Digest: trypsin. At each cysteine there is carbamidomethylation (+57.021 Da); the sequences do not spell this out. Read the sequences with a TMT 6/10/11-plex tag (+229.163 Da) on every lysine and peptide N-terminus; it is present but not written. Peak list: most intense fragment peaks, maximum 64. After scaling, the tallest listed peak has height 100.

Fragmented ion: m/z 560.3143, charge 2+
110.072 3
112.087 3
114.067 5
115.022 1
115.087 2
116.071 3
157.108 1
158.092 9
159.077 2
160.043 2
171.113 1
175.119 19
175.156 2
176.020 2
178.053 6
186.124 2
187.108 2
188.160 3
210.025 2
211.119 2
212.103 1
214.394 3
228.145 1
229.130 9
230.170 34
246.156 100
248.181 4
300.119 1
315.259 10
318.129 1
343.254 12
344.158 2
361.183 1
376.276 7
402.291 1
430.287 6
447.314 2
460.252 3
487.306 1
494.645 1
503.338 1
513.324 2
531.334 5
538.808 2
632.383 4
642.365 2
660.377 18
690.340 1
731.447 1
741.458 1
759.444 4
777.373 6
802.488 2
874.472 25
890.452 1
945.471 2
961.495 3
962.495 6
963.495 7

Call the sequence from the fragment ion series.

The precursor, m/z 560.3143 with charge state 2+, has neutral mass 1118.614 Da.

Reading the y ions from the C-terminus, with water plus a proton (19.018) as the start:
y1 175.119: +156.101 = R
y2 246.156: +71.037 = A
y3 361.183: +115.027 = D
y4 460.252: +99.069 = V
y6 690.340: +230.088 = a mass that would fit E + T
y7 777.373: +87.033 = S
Step from the last y ion to MH+: 342.25 = L/I with the terminal +229.16

Reading the b ions from the N-terminus, with a proton (1.007) as the start:
b1 343.254: +342.247 = L/I with the terminal +229.16
b2 430.287: +87.033 = S
b3 531.334: +101.047 = T
b4 660.377: +129.043 = E
b5 759.444: +99.067 = V
b6 874.472: +115.028 = D
Subtract the last b ion from the whole peptide (MH+, less water): 227.14 = a mass that would fit A + R, or L/I + N, or Q + V

The matching peptide is ISTEVDAR; 1118.613 Da is its calculated mass. Caveat: nothing in these steps tells L from I.

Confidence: 0.99
What each peak is: {"246.156": "y2", "230.170": "whole tag", "874.472": "b6", "175.119": "y1", "660.377": "b4", "343.254": "b1", "315.259": "a1", "229.130": "y2-NH3", "158.092": "y1-NH3", "777.373": "y7", "430.287": "b2", "531.334": "b3", "759.444": "b5", "632.383": "a4", "112.087": "immonium R-NH3", "460.252": "y4", "344.158": "y3-NH3", "642.365": "b4-H2O", "513.324": "b3-H2O", "300.119": "int STE-H2O", "731.447": "a5", "503.338": "a3", "228.145": "y2-H2O", "402.291": "a2", "361.183": "y3", "157.108": "y1-H2O", "690.340": "y6", "318.129": "int STE"}